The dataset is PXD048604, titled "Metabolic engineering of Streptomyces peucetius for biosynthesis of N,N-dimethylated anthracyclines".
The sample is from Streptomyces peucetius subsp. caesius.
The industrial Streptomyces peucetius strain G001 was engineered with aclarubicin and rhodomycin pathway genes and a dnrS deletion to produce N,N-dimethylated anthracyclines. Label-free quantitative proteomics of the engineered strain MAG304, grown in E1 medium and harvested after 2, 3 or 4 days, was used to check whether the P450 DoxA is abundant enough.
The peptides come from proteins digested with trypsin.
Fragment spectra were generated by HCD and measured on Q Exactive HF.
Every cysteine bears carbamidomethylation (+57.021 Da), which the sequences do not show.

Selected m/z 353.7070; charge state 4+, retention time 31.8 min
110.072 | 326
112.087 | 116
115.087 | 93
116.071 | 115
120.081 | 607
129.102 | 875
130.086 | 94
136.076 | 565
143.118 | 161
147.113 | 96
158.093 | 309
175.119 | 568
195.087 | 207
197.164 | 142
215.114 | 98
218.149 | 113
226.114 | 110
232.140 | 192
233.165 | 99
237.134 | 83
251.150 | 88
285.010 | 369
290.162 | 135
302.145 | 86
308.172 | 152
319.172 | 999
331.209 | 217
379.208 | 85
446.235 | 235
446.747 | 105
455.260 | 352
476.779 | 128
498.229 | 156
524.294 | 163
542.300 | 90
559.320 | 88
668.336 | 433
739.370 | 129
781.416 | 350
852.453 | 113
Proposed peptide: KLGLPREDALSGR (probable)
Elemental formula: C60H106N20O19 | Monoisotopic mass: 1410.7943 Da | Precursor error: +3.2 ppm | Share of listed intensity explained: 32% | Cleavages seen: 4 of 12 | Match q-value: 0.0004 | Stretches of unproven order: K1-D8, A9-L10
Peaks accounted for: 319.172 -> y3; 175.119 -> y1; 455.260 -> b8(2+); 158.093 -> y1-NH3; 232.140 -> y2; 498.229 -> internal PRED; 112.087 -> immonium R-NH3; 446.747 -> b8-NH3(2+); 215.114 -> y2-NH3; 302.145 -> y3-NH3